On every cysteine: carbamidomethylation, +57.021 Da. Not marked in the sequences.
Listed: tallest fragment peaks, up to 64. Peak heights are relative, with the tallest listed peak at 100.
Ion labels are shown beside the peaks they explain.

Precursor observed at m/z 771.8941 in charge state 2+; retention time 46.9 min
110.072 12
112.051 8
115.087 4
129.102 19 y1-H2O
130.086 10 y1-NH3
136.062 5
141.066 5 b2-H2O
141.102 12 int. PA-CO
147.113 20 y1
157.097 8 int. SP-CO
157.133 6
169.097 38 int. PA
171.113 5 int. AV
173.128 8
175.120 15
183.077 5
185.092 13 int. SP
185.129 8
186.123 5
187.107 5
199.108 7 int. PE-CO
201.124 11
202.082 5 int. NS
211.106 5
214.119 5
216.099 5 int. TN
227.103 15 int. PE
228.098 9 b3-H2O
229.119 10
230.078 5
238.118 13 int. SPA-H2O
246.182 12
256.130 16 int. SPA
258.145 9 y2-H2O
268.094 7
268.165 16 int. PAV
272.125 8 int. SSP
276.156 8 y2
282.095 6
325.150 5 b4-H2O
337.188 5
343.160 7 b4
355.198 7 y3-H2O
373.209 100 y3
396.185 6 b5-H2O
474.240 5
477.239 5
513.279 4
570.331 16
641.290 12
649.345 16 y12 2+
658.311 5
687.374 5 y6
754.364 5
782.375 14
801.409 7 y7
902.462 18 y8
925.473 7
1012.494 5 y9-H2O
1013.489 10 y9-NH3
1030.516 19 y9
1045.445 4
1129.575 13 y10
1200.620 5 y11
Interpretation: ASSPAVQTNSNIPEK
Assignment confidence: 99%
Modifications: none
Formula: C64H107N19O25
Monoisotopic mass: 1541.7686 Da
Error: +3.3 ppm
Intensity explained: 68%
Bond coverage: 10 of 14
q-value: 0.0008
Precursor neutral mass: 1541.774 Da
Residues the ladder does not order: A1-S3, S10-I12

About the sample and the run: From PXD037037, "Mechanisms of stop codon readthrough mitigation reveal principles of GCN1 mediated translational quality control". The study covers Caenorhabditis elegans and Homo sapiens. The digestion used trypsin. Fragmentation: HCD; instrument: Q Exactive HF.